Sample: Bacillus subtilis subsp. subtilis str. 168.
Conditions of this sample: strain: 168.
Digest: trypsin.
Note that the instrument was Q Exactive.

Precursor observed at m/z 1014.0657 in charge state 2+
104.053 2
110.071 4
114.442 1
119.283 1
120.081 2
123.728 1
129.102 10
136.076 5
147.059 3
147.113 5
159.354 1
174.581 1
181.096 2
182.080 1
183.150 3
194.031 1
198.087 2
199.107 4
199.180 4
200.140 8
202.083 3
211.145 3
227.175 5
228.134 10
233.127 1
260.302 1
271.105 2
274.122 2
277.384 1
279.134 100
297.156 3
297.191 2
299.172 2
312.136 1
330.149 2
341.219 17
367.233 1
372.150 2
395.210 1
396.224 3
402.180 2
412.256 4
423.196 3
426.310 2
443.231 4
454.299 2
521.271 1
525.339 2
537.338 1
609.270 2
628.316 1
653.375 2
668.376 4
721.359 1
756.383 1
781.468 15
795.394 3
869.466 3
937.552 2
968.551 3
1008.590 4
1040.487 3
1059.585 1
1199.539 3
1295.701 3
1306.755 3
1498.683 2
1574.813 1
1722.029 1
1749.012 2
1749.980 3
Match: ILNIASEAGVKPLPTMIPY (99%)
Elemental formula: C94H155N21O26S | Calculated mass: 2026.1173 Da | Intensity explained: 63% | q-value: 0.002 | Source protein: Uncharacterized oxidoreductase YvrD (yvrD, O34782) | Peptide ends: one end was not made by the enzyme
Annotated peaks: 182.080 = y1; 279.134 = y2; 721.359 = y6; 1059.585 = y9; 227.175 = b2; 341.219 = b3; 454.299 = b4; 525.339 = b5; 869.466 = b9; 968.551 = b10; 1306.755 = b13; 1749.012 = b17; 199.180 = a2; 426.310 = a4; 181.096 = int. PT-H2O; 183.150 = int. PL-CO; 199.107 = int. PT; 200.140 = int. LN-CO; 211.145 = int. PL; 228.134 = int. LN; 299.172 = int. NIA; 312.136 = int. PTM-H2O; 330.149 = int. PTM; 412.256 = int. LNIA; 443.231 = int. LPTM; 104.053 = imm(M); 136.076 = imm(Y)